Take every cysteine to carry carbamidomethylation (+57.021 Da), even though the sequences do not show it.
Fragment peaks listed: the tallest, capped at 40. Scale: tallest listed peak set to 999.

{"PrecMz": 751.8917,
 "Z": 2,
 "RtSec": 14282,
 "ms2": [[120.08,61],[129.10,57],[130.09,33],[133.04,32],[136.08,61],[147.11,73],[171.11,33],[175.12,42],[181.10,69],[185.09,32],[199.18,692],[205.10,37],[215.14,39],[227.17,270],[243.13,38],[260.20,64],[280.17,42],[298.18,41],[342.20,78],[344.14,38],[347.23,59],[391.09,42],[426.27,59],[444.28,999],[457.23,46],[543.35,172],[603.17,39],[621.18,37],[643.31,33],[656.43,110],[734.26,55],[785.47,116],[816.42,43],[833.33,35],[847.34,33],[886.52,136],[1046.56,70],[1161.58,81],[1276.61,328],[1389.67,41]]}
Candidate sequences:
#1 ILDDCTEIVPSLK [0.99]
Molecular formula: C65H111N15O23S | Monoisotopic mass: 1501.7698 Da | Mass error: -0.6 ppm | Protein match: FAD dependent oxidoreductase domain-containing protein (TRIADDRAFT_64116, B3S2T6) | Protein positions: 285-297
Fragment matches: y1-18 129.10, y1-17 130.09, C(cam) immonium 133.04, y1 147.11, PS internal 185.09, a2 199.18, EI-28 internal 215.14, b2 227.17, EI internal 243.13, y2 260.20, PSL-18 internal 280.17, PSL internal 298.18, b3 342.20, LDD internal 344.14, y3 347.23, DDC internal 391.09, y4-18 426.27, y4 444.28, b4 457.23, y5 543.35, y6 656.43, y7 785.47, b7 847.34, y8 886.52, y9 1046.56, y10 1161.58, y11 1276.61

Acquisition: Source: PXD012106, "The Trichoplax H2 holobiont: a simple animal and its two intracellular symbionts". Species: Trichoplax sp. H2. Sample conditions: material: whole animals. Proteolysis was carried out with trypsin. The peptide ions were fragmented by HCD; the mass spectrometer was Q Exactive.